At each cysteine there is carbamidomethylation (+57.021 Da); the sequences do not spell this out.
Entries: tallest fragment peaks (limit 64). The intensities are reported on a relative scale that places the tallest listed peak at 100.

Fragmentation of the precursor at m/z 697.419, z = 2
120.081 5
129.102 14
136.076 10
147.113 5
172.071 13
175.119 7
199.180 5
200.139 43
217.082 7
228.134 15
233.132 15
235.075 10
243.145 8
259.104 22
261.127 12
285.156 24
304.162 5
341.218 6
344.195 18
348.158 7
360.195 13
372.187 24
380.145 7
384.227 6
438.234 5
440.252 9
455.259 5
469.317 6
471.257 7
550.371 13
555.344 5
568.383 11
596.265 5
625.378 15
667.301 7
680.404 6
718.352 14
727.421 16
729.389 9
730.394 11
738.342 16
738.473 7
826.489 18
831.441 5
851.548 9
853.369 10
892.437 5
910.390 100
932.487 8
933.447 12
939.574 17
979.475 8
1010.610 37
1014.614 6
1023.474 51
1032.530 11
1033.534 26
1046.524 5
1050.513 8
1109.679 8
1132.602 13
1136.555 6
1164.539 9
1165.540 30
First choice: GNLVAIVGRPNVGK
Confidence: high, 90%
Next best: GNIVAIVGRPNVGK, very low, 10%
Modifications: none; Monoisotopic mass: 1392.8201 Da; Share of listed intensity explained: 20%; Cleavages seen: 7 of 13; Residues whose order the peaks leave open: G1-N2, G8-G13
What each peak is for the leading candidate:
1010.610 y(10)+
285.156 b(3)+
826.489 y(8)+
939.574 y(9)+
727.421 y(7)+
129.102 y(1)-H2O+
172.071 b(2)+
1109.679 y(11)+
384.227 b(4)+
438.234 b(5)-NH3+
147.113 y(1)+
555.344 y(11)++
455.259 b(5)+
Likely co-fragmented peptide: GSNLIGDAAYEER [z=2] - y(1)+ 175.119, b(3)+ 259.104, y(2)+ 304.162, b(4)+ 372.187, y(4)+ 596.265, y(5)+ 667.301, y(6)+ 738.342, y(7)+ 853.369, y(8)+ 910.390, y(9)+ 1023.474, y(10)+ 1136.555

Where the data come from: Peptides were generated by digestion with trypsin. Spectra from Orbitrap Exploris 480, fragmentation method HCD.